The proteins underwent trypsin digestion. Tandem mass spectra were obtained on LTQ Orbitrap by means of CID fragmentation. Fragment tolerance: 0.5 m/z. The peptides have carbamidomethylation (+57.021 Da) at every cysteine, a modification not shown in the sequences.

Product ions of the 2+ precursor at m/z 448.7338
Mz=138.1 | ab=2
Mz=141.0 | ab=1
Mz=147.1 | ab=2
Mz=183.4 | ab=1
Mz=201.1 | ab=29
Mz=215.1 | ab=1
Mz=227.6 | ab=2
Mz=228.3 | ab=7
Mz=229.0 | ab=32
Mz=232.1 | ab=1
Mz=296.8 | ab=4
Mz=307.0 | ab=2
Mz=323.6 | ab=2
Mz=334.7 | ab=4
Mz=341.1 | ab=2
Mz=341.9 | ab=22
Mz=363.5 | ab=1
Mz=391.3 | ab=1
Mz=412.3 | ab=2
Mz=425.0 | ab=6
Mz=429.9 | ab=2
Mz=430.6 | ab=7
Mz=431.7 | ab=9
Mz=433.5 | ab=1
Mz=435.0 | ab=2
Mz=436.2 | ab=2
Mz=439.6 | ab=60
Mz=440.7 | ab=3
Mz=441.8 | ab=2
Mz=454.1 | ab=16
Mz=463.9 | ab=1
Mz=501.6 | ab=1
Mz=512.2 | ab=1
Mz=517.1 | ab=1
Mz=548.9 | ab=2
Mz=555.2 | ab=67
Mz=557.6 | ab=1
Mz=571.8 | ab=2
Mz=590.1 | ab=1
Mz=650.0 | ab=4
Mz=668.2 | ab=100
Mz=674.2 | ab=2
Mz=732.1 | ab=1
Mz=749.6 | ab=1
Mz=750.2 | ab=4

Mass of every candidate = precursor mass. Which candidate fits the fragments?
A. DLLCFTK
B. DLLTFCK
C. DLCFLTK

B, which is DLLTFCK.

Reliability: 99%
Annotated peaks:
| m/z | ion |
|---|---|
| 147.1 | y(1) |
| 201.1 | a(2) |
| 229.0 | b(2) |
| 307.0 | y(2) |
| 334.7 | y(5) 2+ |
| 341.9 | b(3) |
| 425.0 | b(4)-H2O |
| 436.2 | y(3)-H2O |
| 439.6 | precursor-H2O 2+ |
| 454.1 | y(3) |
| 555.2 | y(4) |
| 668.2 | y(5) |
| 750.2 | b(6) |